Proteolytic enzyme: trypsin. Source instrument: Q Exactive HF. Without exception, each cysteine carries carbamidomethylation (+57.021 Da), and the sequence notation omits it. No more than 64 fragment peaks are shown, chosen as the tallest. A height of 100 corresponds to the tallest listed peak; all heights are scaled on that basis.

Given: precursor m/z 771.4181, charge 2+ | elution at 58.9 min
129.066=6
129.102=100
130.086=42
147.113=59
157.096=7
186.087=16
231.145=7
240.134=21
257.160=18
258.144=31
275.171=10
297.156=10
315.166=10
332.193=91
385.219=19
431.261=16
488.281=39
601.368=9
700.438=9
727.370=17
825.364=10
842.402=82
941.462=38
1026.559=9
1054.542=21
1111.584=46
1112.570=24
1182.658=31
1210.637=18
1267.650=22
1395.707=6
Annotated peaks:
- 147.113: y1 +K
- 275.171: y2 +Q
- 332.193: y3 +G
- 431.261: y4 +V
- 488.281: y5 +G
- 601.368: y6 +L
- 700.438: y7 +V
- 385.219: b3 +RVE
- 727.370: b6 +NVE
- 842.402: b7 +D
- 941.462: b8 +V
- 1054.542: b9 +L
- 1111.584: b10 +G
- 1210.637: b11 +V
- 1267.650: b12 +G
- 1395.707: b13 +Q
- 129.102: y1-H2O
- 130.086: y1-NH3
- 257.160: y2-H2O
- 258.144: y2-NH3
- 315.166: y3-NH3
- 1026.559: y10-NH3
- 825.364: b7-NH3
- 157.096: int(GV)
- 186.087: int(GQ)
What it could be: {"RVENVEDVLGVGQK": "near certain"}
Molecular formula: C65H112N20O23
Monoisotopic mass: 1540.8209 Da
Explained intensity: 88%
Observed mass: 1540.822 Da
Order not shown by the fragments: R1-E3, N4-E6